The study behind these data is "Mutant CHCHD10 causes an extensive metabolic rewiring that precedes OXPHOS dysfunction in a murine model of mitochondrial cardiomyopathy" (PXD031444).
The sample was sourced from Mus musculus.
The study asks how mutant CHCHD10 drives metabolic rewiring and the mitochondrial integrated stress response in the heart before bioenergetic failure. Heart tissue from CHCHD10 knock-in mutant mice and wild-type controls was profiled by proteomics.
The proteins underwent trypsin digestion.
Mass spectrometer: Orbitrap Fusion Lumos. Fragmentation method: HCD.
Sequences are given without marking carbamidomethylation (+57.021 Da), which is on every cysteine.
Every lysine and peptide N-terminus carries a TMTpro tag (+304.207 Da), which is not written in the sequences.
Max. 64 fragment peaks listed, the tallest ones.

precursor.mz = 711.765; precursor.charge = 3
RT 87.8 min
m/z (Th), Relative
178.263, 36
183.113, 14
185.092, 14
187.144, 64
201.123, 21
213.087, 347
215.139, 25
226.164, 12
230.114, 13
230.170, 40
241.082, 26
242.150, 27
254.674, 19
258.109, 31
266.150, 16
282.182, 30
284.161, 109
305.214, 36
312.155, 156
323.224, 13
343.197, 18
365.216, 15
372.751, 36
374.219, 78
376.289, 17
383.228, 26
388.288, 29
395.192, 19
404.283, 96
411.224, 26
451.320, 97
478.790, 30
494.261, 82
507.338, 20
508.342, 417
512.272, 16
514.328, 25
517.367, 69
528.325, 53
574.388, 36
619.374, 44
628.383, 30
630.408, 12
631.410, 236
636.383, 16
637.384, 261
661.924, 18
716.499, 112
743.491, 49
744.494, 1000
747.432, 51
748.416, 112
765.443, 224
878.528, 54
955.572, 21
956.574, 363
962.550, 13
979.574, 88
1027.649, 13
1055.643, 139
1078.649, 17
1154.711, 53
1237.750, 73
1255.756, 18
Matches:
* VLGGLPDVVTIQEGK [0.99]
Modifications: only the fixed ones
Chemical formula: C84[13C]14H167N19[15N]4O28
Calculated mass: 2132.2702 Da
Matched intensity: 86%
Backbone bonds with an ion: 13 of 14
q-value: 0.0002
Stretches of unproven order: P6-D7
Peak identities: 451.320 is y(1) +K, 226.164 is y(1)++, 508.342 is y(2) +G, 254.674 is y(2)++, 637.384 is y(3) +E, 765.443 is y(4) +Q, 383.228 is y(4)++, 878.528 is y(5) +I, 979.574 is y(6) +T, 1078.649 is y(7) +V, 404.283 is b(1) +V, 517.367 is b(2) +L, 574.388 is b(3) +G, 631.410 is b(4) +G, 744.494 is b(5) +L, 956.574 is b(7) +PD, 1055.643 is b(8) +V, 1154.711 is b(9) +V, 1255.756 is b(10) +T, 619.374 is y(3)-H2O, 747.432 is y(4)-H2O, 748.416 is y(4)-NH3, 374.219 is y(4)-H2O++, 962.550 is y(6)-NH3, 1237.750 is b(10)-H2O, 376.289 is a(1), 716.499 is a(5), 1027.649 is a(8), 183.113 is VT-H2O internal, 185.092 is PD-CO internal, 187.144 is TI-CO internal, 201.123 is VT internal, 213.087 is PD internal, 215.139 is TI internal, 230.114 is QE-CO internal, 242.150 is IQ internal, 258.109 is QE internal, 312.155 is PDV internal, 343.197 is TIQ internal, 411.224 is PDVV internal, 512.272 is PDVVT internal, 305.214 is intact tag